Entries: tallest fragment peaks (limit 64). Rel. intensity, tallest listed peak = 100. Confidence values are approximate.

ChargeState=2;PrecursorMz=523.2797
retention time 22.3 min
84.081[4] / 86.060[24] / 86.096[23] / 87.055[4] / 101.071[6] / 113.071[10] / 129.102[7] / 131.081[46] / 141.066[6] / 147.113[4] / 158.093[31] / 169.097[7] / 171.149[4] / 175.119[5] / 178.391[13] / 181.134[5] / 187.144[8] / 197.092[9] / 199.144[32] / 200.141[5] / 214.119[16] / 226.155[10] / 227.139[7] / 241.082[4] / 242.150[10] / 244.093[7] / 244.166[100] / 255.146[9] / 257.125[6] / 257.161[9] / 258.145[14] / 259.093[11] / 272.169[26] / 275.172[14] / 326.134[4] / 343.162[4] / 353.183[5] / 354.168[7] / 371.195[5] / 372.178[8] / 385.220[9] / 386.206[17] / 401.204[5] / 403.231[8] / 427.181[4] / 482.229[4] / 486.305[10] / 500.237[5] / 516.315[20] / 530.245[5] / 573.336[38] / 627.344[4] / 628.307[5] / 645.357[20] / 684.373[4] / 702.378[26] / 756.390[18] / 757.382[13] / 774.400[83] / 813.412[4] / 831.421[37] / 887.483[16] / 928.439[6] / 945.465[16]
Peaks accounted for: 147.113 [y1 +K], 275.172 [y2 +Q], 403.231 [y3 +Q], 516.315 [y4 +L], 645.357 [y5 +E], 774.400 [y6 +E], 887.483 [y7 +I], 401.204 [b3 +(cam)-TIE], 530.245 [b4 +E], 129.102 [y1-H2O], 257.161 [y2-H2O], 258.145 [y2-NH3], 385.220 [y3-H2O], 386.206 [y3-NH3], 627.344 [y5-H2O], 756.390 [y6-H2O], 131.081 [a1], 244.166 [a2], 241.082 [EE-H2O internal], 242.150 [LQ internal], 257.125 [QQ internal], 259.093 [EE internal], 353.183 [ELQ-H2O internal], 354.168 [IEE-H2O internal], 371.195 [ELQ internal], 372.178 [IEE internal], 500.237 [EELQ internal], 84.081 [imm. K-NH3], 86.096 [imm. L/I], 101.071 [imm. Q]
Sequences that fit:
  (cam)-TIEELQQK (confidence 85%)
Modifications: carbamidomethylation on the N-terminus
Monoisotopic mass: 1044.5451 Da
Error: -0.3 ppm
Share of listed intensity explained: 54%
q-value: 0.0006
Order taken from the database: none

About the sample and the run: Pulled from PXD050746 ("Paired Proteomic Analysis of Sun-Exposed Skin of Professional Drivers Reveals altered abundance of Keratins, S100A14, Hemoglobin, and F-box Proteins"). This sample is of Homo sapiens origin. Conditions of this sample: material: facial skin (microdermabrasion sample). Digestion protease: trypsin. These are HCD spectra acquired on Orbitrap Fusion Lumos.